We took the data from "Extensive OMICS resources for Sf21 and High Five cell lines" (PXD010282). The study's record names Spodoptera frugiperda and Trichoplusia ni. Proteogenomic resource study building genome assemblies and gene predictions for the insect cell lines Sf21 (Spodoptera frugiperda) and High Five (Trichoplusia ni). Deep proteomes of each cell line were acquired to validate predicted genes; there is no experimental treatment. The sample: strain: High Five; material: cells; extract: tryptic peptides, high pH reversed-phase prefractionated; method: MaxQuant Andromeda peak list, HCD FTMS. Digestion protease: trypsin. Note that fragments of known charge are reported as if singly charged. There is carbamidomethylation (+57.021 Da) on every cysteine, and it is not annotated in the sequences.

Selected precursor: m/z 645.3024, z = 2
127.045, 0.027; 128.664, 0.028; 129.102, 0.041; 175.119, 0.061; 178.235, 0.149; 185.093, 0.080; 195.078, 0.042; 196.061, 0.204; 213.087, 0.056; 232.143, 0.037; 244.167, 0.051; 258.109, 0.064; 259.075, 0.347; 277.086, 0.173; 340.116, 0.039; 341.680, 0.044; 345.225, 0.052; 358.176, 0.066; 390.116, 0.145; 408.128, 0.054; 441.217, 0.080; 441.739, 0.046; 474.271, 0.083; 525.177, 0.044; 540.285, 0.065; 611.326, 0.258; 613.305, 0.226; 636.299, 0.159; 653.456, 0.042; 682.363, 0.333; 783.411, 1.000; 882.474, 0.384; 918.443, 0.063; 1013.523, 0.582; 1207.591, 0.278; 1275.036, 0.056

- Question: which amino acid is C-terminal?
  It is arginine (R).

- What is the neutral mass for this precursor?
  1288.590 Da, found by subtracting 1.00728 from the m/z and multiplying the difference by 2.

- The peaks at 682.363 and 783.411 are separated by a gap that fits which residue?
  The gap is 101.048, which matches threonine (T), residue mass 101.048.

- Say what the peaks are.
  175.12,y1+ +R
232.14,y2+ +G
345.23,y3+ +L
474.27,y4+ +E
611.33,y5+ +H
682.36,y6+ +A
341.68,y6++
783.41,y7+ +T
882.47,y8+ +V
441.74,y8++
1013.52,y9+ +M
277.09,b2+ +EM(+15.99)
408.13,b3+ +M
213.09,b2-CH4SO+
259.08,b2-H2O+
390.12,b3-H2O+
613.31,precursor-CH4SO++
636.30,precursor-H2O++

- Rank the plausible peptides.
  #1 EM(+15.99)MVTAHELGR (confidence 0.99)

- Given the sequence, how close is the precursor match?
  The theoretical value, m/z 645.3025, yields a relative error of -0.1 ppm.

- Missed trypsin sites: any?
  No site was missed.